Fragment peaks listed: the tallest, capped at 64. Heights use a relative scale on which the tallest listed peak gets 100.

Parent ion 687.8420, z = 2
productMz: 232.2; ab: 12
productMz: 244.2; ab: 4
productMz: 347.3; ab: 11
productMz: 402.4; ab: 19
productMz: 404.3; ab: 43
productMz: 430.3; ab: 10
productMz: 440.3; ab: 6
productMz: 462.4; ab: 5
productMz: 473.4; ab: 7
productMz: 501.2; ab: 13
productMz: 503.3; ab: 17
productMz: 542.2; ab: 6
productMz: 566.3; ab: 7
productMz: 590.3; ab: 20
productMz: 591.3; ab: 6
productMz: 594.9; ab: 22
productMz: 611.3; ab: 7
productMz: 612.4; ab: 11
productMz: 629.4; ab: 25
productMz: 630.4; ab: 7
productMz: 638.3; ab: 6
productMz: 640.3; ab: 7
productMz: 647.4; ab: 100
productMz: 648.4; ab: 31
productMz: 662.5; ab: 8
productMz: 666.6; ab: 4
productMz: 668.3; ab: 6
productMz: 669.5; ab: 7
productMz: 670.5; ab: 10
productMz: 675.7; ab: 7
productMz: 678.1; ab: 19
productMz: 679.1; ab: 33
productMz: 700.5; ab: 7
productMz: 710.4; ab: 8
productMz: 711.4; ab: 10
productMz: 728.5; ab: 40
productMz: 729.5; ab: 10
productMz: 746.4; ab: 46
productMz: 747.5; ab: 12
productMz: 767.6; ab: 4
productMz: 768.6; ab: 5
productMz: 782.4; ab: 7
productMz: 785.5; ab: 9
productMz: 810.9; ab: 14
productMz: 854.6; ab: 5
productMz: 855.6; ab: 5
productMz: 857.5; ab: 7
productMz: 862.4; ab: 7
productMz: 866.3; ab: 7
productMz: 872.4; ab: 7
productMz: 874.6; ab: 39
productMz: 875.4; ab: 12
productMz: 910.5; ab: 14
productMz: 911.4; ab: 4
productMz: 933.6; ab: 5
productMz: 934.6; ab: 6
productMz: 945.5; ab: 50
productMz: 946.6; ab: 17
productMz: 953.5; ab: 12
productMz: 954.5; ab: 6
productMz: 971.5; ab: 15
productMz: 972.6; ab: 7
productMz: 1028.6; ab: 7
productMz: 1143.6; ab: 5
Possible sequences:
1. VSGWAQVGSVGN(deam)GR 99%
Modified residues: deamidation on N12 | Monoisotopic mass: 1373.6688 Da | Precursor mass error: +0.5 ppm | Neutral mass: 1373.669 Da | Residues the ladder does not order: G13-R14
Ions assigned: 232.2 = y(2), 244.2 = b(3), 347.3 = y(3), 404.3 = y(4), 430.3 = b(4), 501.2 = b(5), 503.3 = y(5), 566.3 = y(11)++, 590.3 = y(6), 591.3 = y(6) isotope, 594.9 = y(12)++, 611.3 = b(6)-H2O, 612.4 = b(6)-NH3, 629.4 = b(6), 638.3 = y(13)++, 647.4 = y(7), 648.4 = y(7) isotope, 679.1 = precursor-H2O++, 700.5 = a(7), 710.4 = b(7)-H2O, 711.4 = b(7)-NH3, 728.5 = b(7), 729.5 = b(7) isotope, 746.4 = y(8), 747.5 = y(8) isotope, 767.6 = b(8)-H2O, 768.6 = b(8)-NH3, 785.5 = b(8), 854.6 = b(9)-H2O, 857.5 = y(9)-NH3, 872.4 = b(9), 874.6 = y(9), 875.4 = y(9) isotope, 945.5 = y(10), 946.6 = y(10) isotope, 953.5 = b(10)-H2O, 971.5 = b(10), 972.6 = b(10) isotope, 1028.6 = b(11), 1143.6 = b(12)

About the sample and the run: Organisms in this study: Bathymodiolus thermophilus and Bathymodiolus azoricus. Sample details: material: gill tissue. The proteins underwent trypsin digestion. The fragment scans are low resolution (about ±0.5 m/z).